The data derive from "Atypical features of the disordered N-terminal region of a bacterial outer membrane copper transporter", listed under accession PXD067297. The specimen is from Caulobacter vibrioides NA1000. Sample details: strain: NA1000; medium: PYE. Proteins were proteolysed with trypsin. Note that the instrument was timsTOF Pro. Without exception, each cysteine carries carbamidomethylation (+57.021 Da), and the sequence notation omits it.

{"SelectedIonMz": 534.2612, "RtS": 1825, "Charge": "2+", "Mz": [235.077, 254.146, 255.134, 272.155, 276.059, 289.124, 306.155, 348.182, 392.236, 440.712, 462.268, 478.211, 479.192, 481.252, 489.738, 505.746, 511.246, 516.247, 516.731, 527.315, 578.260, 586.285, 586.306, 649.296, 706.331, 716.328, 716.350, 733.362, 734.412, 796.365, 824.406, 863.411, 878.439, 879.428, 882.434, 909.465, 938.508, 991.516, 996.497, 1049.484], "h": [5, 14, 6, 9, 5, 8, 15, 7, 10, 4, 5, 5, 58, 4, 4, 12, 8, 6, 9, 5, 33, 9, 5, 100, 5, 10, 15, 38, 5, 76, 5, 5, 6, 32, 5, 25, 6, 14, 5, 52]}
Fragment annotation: 479.192 [y4], 578.260 [y5 +V], 649.296 [y6 +A], 796.365 [y7 +F], 489.738 [y9-H2O++], 478.211 [int. FAVC]
Match: ASLFAVCDGK
Assignment confidence: 0.99
Mods: only the fixed ones
Elemental formula: C46H74N12O15S
Calculated monoisotopic mass: 1066.5117 Da
Mass error: -3.6 ppm
Share of listed intensity explained: 43%
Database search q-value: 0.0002
Order not shown by the fragments: A1-L3, C7-K10